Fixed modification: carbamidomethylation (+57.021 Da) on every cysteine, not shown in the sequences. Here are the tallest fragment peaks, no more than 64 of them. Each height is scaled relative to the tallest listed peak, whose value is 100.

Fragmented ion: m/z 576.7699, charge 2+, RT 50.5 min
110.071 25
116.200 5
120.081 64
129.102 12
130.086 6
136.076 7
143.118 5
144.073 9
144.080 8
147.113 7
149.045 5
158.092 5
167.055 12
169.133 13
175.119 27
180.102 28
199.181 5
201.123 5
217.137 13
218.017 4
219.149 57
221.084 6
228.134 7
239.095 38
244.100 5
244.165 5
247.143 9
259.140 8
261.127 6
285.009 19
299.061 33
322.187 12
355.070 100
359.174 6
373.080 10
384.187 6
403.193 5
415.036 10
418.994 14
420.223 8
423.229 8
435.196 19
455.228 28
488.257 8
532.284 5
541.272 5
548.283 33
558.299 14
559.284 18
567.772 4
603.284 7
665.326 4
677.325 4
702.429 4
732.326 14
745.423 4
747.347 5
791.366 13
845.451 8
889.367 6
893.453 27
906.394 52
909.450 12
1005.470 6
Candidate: FVDNEPEFR
How sure: high, 99%
Also possible: -
Mods: none | Precursor error: +0.4 ppm | Matched intensity: 31% | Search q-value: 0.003 | Neutral mass: 1151.525 Da | Specificity: one end was not made by the enzyme | Order not shown by the fragments: P6-E7
Fragment ions: 120.081: F immonium; 219.149: a2; 906.394: y7; 548.283: y4; 175.119: y1; 791.366: y6; 322.187: y2; 247.143: b2; 889.367: y7-NH3; 1005.470: y8; 158.092: y1-NH3; 677.325: y5

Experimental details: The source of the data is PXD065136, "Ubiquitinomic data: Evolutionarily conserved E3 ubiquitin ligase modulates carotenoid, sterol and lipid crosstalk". Organism(s): Phaffia rhodozyma. Experimental condition: strain: CBS 6938; genotype: wild type; material: cells; time: 12 h culture; extract: K-ε-GG ubiquitin remnant peptide enrichment. Cleavage enzyme: trypsin. Instrument and fragmentation method: Q Exactive HF-X, HCD.